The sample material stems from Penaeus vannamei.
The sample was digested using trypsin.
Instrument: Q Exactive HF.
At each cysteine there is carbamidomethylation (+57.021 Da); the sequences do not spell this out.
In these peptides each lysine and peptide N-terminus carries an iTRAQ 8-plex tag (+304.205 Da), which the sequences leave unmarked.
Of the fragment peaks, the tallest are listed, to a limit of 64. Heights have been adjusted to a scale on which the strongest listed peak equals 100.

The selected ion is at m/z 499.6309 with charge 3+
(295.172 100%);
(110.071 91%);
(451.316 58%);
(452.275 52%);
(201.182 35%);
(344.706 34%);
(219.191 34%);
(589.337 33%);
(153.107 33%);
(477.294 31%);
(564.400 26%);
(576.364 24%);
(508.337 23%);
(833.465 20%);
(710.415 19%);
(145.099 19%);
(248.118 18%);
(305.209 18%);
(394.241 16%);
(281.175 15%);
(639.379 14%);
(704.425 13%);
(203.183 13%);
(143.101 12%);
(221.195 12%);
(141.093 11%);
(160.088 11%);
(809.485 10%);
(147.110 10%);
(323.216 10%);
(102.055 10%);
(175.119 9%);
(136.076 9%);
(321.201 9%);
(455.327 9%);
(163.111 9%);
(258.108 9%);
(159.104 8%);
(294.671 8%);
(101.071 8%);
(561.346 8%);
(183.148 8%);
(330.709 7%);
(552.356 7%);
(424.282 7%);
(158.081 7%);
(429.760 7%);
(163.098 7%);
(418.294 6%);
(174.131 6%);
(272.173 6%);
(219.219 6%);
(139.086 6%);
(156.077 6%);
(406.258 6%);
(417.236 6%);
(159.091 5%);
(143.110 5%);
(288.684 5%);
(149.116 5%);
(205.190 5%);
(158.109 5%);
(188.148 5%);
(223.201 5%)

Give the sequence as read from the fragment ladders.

The neutral mass of the precursor (m/z 499.6309, 3+) is 1495.871 Da.

y ions: C-terminus first, starting mass water plus a proton (19.018):
y1 451.316: +432.298 = K(+304.21)
y2 508.337: +57.021 = G
y3 639.379: +131.042 = M
y4 710.415: +71.036 = A
y5 809.485: +99.070 = V
From the last y ion up to MH+: 687.39 = an unresolved gap

The b series is read from the N-terminus and starts from a proton (1.007):
b1 452.275: +451.268 = F with the terminal +304.21
b2 589.337: +137.062 = H

From b 589.337, y 809.485 and the neutral mass: 99.06 = V

The peptide FHVVAMGK is the match, with a theoretical mass of 1495.879 Da.

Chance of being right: 99%
Annotated peaks:
b2 2+ 295.172
Imm-H 110.071
y1 451.316
b1 452.275
b3 2+ 344.706
b2 589.337
y2 508.337
y4 710.415
intact tag 305.209
b4 2+ 394.241
y3 639.379
y5 809.485
a2 561.346
a1 424.282
b5 2+ 429.760